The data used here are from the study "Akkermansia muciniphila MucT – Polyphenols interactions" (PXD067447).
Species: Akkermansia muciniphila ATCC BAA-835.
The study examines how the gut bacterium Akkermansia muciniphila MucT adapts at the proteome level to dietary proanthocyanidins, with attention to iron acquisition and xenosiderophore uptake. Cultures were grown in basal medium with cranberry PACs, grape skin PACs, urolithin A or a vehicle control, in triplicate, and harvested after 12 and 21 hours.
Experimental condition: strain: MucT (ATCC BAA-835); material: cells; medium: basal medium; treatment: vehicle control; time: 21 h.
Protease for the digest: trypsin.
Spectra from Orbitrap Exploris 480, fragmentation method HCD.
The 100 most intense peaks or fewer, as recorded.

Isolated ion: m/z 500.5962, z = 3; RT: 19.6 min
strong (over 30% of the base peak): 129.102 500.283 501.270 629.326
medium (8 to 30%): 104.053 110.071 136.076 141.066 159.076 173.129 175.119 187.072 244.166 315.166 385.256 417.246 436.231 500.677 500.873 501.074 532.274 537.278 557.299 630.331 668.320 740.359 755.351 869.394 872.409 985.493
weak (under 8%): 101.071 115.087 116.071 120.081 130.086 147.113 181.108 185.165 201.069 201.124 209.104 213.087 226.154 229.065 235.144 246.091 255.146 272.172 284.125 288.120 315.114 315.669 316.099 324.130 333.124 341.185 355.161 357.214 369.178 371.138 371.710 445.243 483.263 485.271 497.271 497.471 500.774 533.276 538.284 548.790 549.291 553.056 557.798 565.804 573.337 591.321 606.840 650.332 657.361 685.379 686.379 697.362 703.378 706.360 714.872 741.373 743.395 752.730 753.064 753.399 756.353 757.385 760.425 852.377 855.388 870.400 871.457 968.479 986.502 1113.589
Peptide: ADTVKLDQPDLER
Estimated confidence: near certain
Modified residues: none
Elemental formula: C63H106N18O24
Mass error: +2.7 ppm
Source protein: Nitroreductase (Amuc_0248, B2UME2)
Species: Akkermansia muciniphila
Measured neutral mass: 1498.767 Da
Fragment matches:
ion	m/z
Imm-Q	101.071
a2	159.076
y1	175.119
b2	187.072
b3	288.120
y5^2+	315.166
y5^2+ isotope	315.669
KLD internal	357.214
b4-H2O	369.178
y3	417.246
b8^2+	436.231
KLDQ internal	485.271
b5-H2O	497.271
y4	532.274
y4 isotope	533.276
y9-NH3^2+	548.790
y9-NH3^2+ isotope	549.291
y9^2+	557.299
y9^2+ isotope	557.798
y5	629.326
y5 isotope	630.331
y11^2+	657.361
y12-NH3^2+	706.360
y12^2+	714.872
y6-NH3	740.359
b7	743.395
y6	757.385
y7-NH3	855.388
b8	871.457
y7	872.409
y8-NH3	968.479
y8	985.493
y8 isotope	986.502
y9	1113.589